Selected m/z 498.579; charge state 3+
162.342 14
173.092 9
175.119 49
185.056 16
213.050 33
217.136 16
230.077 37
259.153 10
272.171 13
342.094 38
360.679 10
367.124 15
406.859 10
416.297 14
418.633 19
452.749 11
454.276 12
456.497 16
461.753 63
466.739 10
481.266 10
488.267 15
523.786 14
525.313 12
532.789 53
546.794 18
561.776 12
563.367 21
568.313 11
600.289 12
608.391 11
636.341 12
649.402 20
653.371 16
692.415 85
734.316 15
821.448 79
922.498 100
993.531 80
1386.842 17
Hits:
#1 DNEAAATEEFIKR (prob. 0.99)
Matched intensity: 69%
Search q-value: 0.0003
Observed mass: 1492.715 Da
Residues the ladder does not order: D1-N2, I11-K12
Annotated peaks: 922.498 y7; 692.415 y5; 993.531 y8; 821.448 y6; 461.753 y7++; 532.789 y9++; 175.119 y1; 342.094 b3-NH3; 230.077 b2; 213.050 b2-NH3; 563.367 y4; 488.267 y8-H2O++; 523.786 y9-H2O++; 416.297 y3; 452.749 y7-H2O++; 568.313 y10++; 173.092 int AT

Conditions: Organism of origin: Carassius carassius. Enzymatic digestion was performed using trypsin. For these measurements the instrument was Q Exactive.